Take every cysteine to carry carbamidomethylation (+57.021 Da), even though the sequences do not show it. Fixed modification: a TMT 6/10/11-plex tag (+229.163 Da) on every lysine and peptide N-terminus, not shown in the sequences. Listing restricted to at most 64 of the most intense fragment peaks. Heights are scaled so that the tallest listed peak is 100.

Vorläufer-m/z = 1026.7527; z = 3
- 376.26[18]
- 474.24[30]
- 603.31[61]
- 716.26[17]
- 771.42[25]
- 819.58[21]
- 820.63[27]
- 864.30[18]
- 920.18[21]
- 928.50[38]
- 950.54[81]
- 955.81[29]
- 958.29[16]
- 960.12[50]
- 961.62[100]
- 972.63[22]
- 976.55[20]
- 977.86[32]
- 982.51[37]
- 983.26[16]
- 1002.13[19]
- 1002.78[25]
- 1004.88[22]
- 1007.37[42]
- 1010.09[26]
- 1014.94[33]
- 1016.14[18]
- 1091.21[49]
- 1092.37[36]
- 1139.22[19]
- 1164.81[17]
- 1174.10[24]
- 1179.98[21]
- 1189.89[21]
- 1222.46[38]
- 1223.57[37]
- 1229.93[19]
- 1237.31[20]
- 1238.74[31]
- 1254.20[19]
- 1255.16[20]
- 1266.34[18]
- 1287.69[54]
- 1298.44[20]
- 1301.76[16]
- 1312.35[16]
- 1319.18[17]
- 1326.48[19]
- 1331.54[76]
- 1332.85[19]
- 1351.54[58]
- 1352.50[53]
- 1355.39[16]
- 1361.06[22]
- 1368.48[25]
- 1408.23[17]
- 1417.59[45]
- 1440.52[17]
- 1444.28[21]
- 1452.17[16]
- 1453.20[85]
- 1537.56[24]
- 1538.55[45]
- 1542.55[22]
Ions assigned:
474.24  y4
603.31  y5 +E
716.26  y6 +I
1326.48  y10
1440.52  y11 +N
771.42  y12 2+ +T
864.30  y14 2+ +GE
928.50  y15 2+ +E
1091.21  b7
1222.46  b8 +M
1351.54  b9 +E
1537.56  b11 +GE
950.54  b14 2+ +TNF
1238.74  b18 2+
1179.98  y19-H2O 2+
1189.89  b18-H3PO4 2+
1254.20  b19-H3PO4 2+
1368.48  b21-H3PO4 2+
1092.37  b7 M+1
1352.50  b9 M+1
Candidate: TLEEEEMMEGETNFS(ph)S(ph)EIEDLAR, confident
Elemental formula: C118[13C]4H195N28[15N]O55P2S2; Calculated mass: 3077.2375 Da; Mass error: -0.4 ppm; Matched intensity: 35%; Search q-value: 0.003; Protein: Mesoderm induction early response protein 1 (MIER1, Q8N108); Observed mass: 3077.236 Da; Order not fixed by the main ion series: T1-M7, G10-E11, S15-E17, D20-R23

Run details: Taxon: Homo sapiens. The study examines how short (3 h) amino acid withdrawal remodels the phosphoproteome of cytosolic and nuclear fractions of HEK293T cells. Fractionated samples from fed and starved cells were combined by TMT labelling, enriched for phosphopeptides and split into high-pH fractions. Conditions of this sample: strain: HEK293T; material: cells; extract: phosphopeptide enrichment (Fe-NTA); fraction: 2. Cleaved with trypsin. Instrument: Orbitrap Fusion Lumos (fragmentation by CID). Fragments were measured at unit resolution, so match them within 0.5 m/z.